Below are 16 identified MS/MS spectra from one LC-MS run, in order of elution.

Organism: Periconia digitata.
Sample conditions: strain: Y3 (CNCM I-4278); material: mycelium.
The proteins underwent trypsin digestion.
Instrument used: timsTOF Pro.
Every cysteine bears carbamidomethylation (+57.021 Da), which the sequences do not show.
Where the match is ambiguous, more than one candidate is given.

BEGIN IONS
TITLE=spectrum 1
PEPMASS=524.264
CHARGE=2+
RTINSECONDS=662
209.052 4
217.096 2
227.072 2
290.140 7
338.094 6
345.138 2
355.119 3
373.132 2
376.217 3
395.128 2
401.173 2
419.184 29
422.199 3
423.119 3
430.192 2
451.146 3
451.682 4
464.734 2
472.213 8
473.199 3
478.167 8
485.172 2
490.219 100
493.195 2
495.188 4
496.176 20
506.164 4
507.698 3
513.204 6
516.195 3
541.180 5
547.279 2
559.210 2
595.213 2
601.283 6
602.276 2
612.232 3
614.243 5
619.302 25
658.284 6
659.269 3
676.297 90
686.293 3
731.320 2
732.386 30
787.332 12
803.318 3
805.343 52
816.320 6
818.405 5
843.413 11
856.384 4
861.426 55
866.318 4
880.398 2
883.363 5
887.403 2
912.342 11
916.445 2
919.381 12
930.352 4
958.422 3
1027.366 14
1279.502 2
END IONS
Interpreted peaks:
- 376.217: y(4)
- 619.302: y(6)
- 732.386: y(7)
- 861.426: y(8)
- 601.283: y(6)-H2O
- 602.276: y(6)-NH3
- 843.413: y(8)-H2O
- 345.138: internal-DAGT
Candidates:
- SVELQDAGTK: strong, 90%

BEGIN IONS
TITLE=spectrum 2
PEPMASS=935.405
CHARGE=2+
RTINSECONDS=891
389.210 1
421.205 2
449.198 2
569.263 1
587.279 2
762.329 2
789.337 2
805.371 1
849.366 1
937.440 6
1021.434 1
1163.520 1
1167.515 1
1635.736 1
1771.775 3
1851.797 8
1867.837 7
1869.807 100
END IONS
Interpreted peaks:
- 389.210: y(3)
- 762.329: y(7)
- 849.366: y(8)
- 1163.520: y(11)
- 449.198: b(4)
- 789.337: b(8)-NH3
- 421.205: a(4)
- 1869.807: prec
Candidates:
- FSDVGSNVQSSSGNDVDR: strong, 90%

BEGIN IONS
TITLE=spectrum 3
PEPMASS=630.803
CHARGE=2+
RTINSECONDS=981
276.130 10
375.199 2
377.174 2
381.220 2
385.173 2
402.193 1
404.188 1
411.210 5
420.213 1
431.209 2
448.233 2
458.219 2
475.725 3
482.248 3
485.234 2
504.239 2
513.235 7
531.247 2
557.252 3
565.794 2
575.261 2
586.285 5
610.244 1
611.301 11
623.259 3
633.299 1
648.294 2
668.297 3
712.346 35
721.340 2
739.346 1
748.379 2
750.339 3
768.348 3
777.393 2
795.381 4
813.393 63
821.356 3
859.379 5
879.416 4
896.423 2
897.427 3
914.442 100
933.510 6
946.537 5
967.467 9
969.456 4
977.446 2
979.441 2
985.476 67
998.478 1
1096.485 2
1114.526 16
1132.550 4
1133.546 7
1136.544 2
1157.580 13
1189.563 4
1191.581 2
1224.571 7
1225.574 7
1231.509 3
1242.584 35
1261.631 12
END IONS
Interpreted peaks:
- 611.301: y(5)
- 712.346: y(6)
- 813.393: y(7)
- 914.442: y(8)
- 985.476: y(9)
- 1132.550: y(10)
- 1189.563: y(11)
- 276.130: b(3)
- 795.381: y(7)-H2O
- 896.423: y(8)-H2O
- 897.427: y(8)-NH3
- 967.467: y(9)-H2O
- 1114.526: y(10)-H2O
- 586.285: y(11)-H2O^2
- 531.247: b(6)-H2O
- 1096.485: b(11)-H2O
Candidates:
- AGFATTTEAYTK: very strong, 99%

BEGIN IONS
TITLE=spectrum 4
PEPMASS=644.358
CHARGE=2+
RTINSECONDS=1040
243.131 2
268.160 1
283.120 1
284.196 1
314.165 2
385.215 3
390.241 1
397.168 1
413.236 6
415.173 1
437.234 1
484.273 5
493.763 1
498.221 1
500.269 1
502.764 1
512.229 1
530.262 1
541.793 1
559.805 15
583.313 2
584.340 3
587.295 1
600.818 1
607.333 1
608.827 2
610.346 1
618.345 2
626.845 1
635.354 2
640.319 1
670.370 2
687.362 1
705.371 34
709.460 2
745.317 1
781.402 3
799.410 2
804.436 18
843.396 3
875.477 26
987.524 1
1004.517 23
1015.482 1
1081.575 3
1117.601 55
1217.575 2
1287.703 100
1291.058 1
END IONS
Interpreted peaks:
- 618.345: y(5)
- 705.371: y(6)
- 804.436: y(7)
- 875.477: y(8)
- 1004.517: y(9)
- 502.764: y(9)^2
- 1117.601: y(10)
- 284.196: b(3)
- 413.236: b(4)
- 484.273: b(5)
- 670.370: b(7)
- 799.410: b(8)
- 687.362: y(6)-H2O
- 493.763: y(9)-H2O^2
- 781.402: b(8)-H2O
- 635.354: prec-H2O^2
- 1287.703: prec
- 243.131: internal-LE
Candidates:
- AVLEAVSEVDKK: very strong, 99%

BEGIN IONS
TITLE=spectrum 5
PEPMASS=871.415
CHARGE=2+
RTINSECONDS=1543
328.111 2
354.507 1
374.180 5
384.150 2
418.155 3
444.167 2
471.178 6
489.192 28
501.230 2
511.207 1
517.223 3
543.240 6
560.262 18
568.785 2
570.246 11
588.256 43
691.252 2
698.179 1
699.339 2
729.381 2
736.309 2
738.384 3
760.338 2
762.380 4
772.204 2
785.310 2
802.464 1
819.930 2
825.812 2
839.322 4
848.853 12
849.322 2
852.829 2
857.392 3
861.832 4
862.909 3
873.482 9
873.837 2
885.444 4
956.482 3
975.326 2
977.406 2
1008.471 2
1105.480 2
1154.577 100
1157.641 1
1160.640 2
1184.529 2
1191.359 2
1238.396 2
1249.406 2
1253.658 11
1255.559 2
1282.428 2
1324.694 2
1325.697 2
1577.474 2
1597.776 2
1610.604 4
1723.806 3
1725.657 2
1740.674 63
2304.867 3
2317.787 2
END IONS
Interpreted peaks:
- 738.384: y(7)
- 885.444: y(8)
- 1154.577: y(11)
- 1253.658: y(12)
- 1324.694: y(13)
- 1597.776: y(16)
- 418.155: b(5)
- 489.192: b(6)
- 588.256: b(7)
- 857.392: b(10)
- 568.785: y(11)-H2O^2
- 471.178: b(6)-H2O
- 570.246: b(7)-H2O
- 560.262: a(7)
- 862.909: prec-NH3^2
- 1325.697: y(13)+i
Candidates:
- SGSDAAVPATFSYAQAAK: strong, 90%

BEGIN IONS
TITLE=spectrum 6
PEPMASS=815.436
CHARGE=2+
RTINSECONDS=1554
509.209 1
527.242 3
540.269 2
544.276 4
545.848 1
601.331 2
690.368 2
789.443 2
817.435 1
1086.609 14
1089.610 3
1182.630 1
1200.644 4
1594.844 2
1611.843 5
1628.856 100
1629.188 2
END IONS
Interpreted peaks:
- 690.368: y(8)
- 789.443: y(9)
- 1086.609: y(12)
- 1200.644: y(13)
- 544.276: b(5)
- 1182.630: y(13)-H2O
- 527.242: b(5)-NH3
Candidates:
- QSTINPSLVSATAAAAK: strong, 90%

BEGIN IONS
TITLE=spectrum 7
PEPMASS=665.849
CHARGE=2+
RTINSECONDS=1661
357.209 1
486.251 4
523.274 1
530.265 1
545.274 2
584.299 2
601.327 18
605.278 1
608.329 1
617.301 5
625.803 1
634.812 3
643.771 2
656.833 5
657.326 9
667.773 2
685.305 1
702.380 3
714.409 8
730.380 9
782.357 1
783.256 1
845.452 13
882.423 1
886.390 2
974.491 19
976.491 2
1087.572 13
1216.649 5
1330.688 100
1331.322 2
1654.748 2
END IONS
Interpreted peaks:
- 601.327: y(5)
- 714.409: y(6)
- 845.452: y(7)
- 974.491: y(8)
- 1087.572: y(9)
- 608.329: y(10)^2
- 357.209: b(3)
- 486.251: b(4)
- 617.301: b(5)
- 730.380: b(6)
- 584.299: y(5)-NH3
- 702.380: a(6)
- 656.833: prec-H2O^2
- 657.326: prec-NH3^2
- 1330.688: prec
Candidates:
- DKLEMLPSIER: very strong, 99%

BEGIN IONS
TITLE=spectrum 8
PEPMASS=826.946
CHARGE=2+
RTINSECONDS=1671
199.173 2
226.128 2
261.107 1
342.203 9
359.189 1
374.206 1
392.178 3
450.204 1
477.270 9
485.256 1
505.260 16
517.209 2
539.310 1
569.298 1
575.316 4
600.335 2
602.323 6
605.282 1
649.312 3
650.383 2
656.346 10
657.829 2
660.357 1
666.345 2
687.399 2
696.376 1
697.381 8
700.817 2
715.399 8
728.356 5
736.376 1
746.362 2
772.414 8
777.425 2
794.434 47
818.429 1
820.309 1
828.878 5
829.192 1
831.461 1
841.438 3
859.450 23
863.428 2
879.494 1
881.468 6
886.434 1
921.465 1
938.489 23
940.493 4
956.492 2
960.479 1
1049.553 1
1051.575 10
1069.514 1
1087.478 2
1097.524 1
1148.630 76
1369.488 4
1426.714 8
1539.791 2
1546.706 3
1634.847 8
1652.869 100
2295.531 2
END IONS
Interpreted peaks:
- 600.335: y(5)
- 697.381: y(6)
- 794.434: y(7)
- 881.468: y(8)
- 938.489: y(9)
- 1051.575: y(10)
- 1148.630: y(11)
- 656.346: y(12)^2
- 1426.714: y(13)
- 1539.791: y(14)
- 342.203: b(3)
- 505.260: b(4)
- 602.323: b(5)
- 715.399: b(6)
- 772.414: b(7)
- 859.450: b(8)
- 956.492: b(9)
- 777.425: y(7)-NH3
- 921.465: y(9)-NH3
- 841.438: b(8)-H2O
- 477.270: a(4)
- 687.399: a(6)
- 831.461: a(8)
- 818.429: prec-NH3^2
- 374.206: internal-YPI
- 392.178: internal-IDY
Candidates:
- IIDYPIGSPPPQEVK: very strong, 99%

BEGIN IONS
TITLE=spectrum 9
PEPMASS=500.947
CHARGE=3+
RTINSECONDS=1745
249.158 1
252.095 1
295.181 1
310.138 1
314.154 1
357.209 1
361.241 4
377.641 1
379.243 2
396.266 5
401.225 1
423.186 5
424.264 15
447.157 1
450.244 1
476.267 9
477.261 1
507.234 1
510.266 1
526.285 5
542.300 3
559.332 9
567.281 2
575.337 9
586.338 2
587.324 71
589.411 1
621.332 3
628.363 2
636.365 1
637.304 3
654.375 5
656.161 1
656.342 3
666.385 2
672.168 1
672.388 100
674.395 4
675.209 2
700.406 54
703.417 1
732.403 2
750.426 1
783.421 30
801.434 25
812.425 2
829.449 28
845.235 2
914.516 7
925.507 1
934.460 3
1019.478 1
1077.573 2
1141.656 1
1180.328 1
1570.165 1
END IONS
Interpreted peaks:
- 361.241: y(3)
- 476.267: y(4)
- 575.337: y(5)
- 672.388: y(6)
- 801.434: y(7)
- 914.516: y(8)
- 1077.573: y(9)
- 424.264: b(4)
- 587.324: b(5)
- 700.406: b(6)
- 829.449: b(7)
- 654.375: y(6)-H2O
- 783.421: y(7)-H2O
- 812.425: b(7)-NH3
- 396.266: a(4)
- 559.332: a(5)
- 526.285: internal-PVDLT
Candidates:
- RPGLYLEPVDLTK: very strong, 99%

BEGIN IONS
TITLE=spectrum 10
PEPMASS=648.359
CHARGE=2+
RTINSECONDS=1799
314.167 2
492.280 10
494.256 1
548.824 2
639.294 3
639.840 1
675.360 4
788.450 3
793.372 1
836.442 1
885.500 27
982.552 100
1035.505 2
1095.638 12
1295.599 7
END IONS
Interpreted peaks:
- 675.360: y(7)
- 788.450: y(8)
- 885.500: y(9)
- 982.552: y(10)
- 1095.638: y(11)
- 314.167: b(3)
- 639.840: prec-NH3^2
- 494.256: internal-PPLAD
Candidates:
- AELPPLADAVTAK: strong, 90%

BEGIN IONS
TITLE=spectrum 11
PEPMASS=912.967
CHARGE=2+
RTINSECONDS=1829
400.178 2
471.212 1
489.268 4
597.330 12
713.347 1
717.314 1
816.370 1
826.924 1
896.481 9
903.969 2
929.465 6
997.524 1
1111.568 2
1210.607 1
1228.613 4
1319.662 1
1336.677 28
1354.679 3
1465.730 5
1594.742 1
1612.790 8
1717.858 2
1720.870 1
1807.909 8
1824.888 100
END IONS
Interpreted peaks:
- 597.330: y(5)
- 896.481: y(8)
- 997.524: y(9)
- 1111.568: y(10)
- 1336.677: y(12)
- 1465.730: y(13)
- 1612.790: y(14)
- 489.268: b(4)
- 929.465: b(8)
- 1228.613: b(11)
- 1319.662: y(12)-NH3
- 1210.607: b(11)-H2O
- 903.969: prec-H2O^2
Candidates:
- LVFEPQNTPTTPPDLR: strong, 90%

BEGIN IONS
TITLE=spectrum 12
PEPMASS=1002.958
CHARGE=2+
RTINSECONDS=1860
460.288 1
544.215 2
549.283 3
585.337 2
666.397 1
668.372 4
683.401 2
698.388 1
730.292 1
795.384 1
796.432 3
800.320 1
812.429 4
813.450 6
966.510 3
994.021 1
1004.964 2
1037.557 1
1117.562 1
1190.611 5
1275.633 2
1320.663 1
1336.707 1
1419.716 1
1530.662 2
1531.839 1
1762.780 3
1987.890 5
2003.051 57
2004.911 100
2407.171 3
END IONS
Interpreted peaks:
- 460.288: y(4)
- 1117.562: y(9)
- 1275.633: y(11)
- 1762.780: y(16)
- 730.292: b(7)
- 2004.911: prec
Candidates:
- IEGEDGEASDNELWITAR: strong, 90%

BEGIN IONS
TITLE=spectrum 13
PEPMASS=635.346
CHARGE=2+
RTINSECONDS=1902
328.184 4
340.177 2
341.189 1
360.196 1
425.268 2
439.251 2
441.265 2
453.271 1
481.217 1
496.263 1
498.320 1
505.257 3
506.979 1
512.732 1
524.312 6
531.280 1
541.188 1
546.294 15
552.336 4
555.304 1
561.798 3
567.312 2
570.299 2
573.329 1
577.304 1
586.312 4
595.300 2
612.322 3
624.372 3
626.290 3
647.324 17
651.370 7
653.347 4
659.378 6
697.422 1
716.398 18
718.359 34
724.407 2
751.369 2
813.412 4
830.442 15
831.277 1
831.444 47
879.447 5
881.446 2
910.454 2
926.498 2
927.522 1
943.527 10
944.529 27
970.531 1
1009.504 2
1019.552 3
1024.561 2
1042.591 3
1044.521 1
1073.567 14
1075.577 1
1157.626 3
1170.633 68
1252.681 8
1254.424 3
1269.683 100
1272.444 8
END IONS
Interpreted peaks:
- 360.196: y(3)
- 647.324: y(5)
- 718.359: y(6)
- 831.444: y(7)
- 944.529: y(8)
- 1073.567: y(9)
- 1170.633: y(10)
- 439.251: b(4)
- 552.336: b(5)
- 577.304: y(10)-NH3^2
- 1269.683: prec
- 453.271: internal-PEIL
Candidates:
- VPEILATWQGR: very strong, 99%

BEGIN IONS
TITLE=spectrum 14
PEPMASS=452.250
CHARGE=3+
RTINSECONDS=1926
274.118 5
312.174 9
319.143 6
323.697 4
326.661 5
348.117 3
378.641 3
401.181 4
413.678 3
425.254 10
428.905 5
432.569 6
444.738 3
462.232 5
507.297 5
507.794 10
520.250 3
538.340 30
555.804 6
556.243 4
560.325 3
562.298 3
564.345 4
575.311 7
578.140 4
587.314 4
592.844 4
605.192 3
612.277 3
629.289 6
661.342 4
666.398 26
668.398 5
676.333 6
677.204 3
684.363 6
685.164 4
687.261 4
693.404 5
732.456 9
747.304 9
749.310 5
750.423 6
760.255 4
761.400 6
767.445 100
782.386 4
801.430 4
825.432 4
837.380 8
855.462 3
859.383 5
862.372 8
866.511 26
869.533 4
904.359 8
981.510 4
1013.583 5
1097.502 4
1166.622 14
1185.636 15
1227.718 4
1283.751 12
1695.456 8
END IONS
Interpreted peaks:
- 312.174: y(2)
- 425.254: y(3)
- 538.340: y(4)
- 666.398: y(5)
- 767.445: y(6)
- 866.511: y(7)
- 1013.583: y(8)
- 507.297: y(8)^2
- 750.423: y(6)-NH3
- 555.804: y(9)-NH3^2
- 1166.622: y(10)-H2O
- 462.232: internal-NFVT
Candidates:
- AVGNFVTQLLHR: very strong, 99%

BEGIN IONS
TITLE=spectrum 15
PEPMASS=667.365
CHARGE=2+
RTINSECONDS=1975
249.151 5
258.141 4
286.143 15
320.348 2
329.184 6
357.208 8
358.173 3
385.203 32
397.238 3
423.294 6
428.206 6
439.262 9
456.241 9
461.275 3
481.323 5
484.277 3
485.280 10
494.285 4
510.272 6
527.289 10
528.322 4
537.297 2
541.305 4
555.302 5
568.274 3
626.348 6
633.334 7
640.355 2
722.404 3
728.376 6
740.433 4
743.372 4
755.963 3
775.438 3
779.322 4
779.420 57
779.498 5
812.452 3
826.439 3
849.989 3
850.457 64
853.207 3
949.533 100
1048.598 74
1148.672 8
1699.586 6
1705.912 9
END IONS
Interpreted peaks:
- 494.285: y(4)
- 722.404: y(6)
- 779.420: y(7)
- 850.457: y(8)
- 949.533: y(9)
- 1048.598: y(10)
- 286.143: b(3)
- 385.203: b(4)
- 484.277: b(5)
- 555.302: b(6)
- 537.297: b(6)-H2O
- 258.141: a(3)
- 461.275: internal-IALY
Candidates:
- DAVVVAGDIALYK: strong, 90%

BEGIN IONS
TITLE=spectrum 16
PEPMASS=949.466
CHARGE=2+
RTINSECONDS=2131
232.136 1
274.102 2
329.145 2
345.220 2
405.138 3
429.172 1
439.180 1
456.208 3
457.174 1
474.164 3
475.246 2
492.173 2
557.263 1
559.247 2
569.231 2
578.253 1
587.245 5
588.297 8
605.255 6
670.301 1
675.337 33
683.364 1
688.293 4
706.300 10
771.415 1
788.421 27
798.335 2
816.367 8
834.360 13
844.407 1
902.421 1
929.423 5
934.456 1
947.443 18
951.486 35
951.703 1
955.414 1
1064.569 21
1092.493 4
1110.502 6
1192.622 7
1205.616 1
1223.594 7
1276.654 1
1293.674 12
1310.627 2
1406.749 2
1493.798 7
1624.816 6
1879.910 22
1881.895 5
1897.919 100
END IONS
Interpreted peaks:
- 232.136: y(2)
- 345.220: y(3)
- 675.337: y(6)
- 788.421: y(7)
- 951.486: y(8)
- 1064.569: y(9)
- 1192.622: y(10)
- 1293.674: y(11)
- 1406.749: y(12)
- 1493.798: y(13)
- 1624.816: y(14)
- 274.102: b(3)
- 405.138: b(4)
- 492.173: b(5)
- 605.255: b(6)
- 706.300: b(7)
- 834.360: b(8)
- 947.443: b(9)
- 1110.502: b(10)
- 1223.594: b(11)
- 1310.627: b(12)
- 934.456: y(8)-NH3
- 588.297: y(10)-NH3^2
- 1276.654: y(11)-NH3
- 474.164: b(5)-H2O
- 587.245: b(6)-H2O
- 688.293: b(7)-H2O
- 929.423: b(9)-H2O
- 1092.493: b(10)-H2O
- 1897.919: prec
Candidates:
- SADMSLTQLYISNEIGR: very strong, 99%